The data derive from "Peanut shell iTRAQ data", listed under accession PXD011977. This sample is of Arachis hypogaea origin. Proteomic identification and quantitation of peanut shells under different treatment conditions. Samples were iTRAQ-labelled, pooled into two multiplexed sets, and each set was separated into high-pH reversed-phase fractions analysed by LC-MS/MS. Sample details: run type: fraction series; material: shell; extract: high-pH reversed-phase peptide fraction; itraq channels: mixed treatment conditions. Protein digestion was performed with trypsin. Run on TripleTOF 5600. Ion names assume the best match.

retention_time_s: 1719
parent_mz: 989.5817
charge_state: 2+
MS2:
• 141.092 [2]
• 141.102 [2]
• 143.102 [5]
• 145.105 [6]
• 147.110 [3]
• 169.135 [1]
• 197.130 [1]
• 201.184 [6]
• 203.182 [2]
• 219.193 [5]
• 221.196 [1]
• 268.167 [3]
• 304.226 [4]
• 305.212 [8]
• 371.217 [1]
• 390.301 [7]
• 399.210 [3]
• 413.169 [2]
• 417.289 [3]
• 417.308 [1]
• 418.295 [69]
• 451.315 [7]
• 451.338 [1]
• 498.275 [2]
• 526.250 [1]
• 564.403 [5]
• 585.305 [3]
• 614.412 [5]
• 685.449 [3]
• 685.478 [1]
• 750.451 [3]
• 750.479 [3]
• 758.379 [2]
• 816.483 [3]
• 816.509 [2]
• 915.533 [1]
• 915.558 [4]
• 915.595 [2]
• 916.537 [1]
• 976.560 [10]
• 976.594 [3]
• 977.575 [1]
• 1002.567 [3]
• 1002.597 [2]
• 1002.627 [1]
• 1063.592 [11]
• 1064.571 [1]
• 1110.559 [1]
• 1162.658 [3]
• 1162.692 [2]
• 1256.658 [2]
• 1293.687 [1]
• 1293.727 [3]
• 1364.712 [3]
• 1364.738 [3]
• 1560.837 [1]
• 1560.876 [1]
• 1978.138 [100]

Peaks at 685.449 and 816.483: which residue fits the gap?
With a residue mass of 131.040, methionine (M) matches the gap of 131.034.

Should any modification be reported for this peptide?
Yes. Present: an iTRAQ 8-plex tag on the N-terminus and an iTRAQ 8-plex tag on K13.

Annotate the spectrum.
  451.32 y1
  564.40 y2
  750.48 y4
  976.56 y6
  1063.59 y7
  1162.66 y8
  1293.69 y9
  1364.74 y10
  1560.88 y12
  418.30 b1
  614.41 b3
  685.45 b4
  816.48 b5
  915.56 b6
  1002.60 b7
  390.30 a1
  1978.14 parent
  169.14 internal-PV-CO
  197.13 internal-PV
  268.17 internal-PVA
  413.17 internal-PEGE
  498.28 internal-PVAMV
  526.25 internal-PEGEL
  585.31 internal-PVAMVS
  305.21 cleaved tag

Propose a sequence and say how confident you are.
[iTRAQ8plex]-LPVAMVSPEGELK[iTRAQ8plex]
P(correct): 0.99

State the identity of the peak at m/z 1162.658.
m/z 1162.658 = y8; the last 8 residues (VSPEGELK), charge 1+.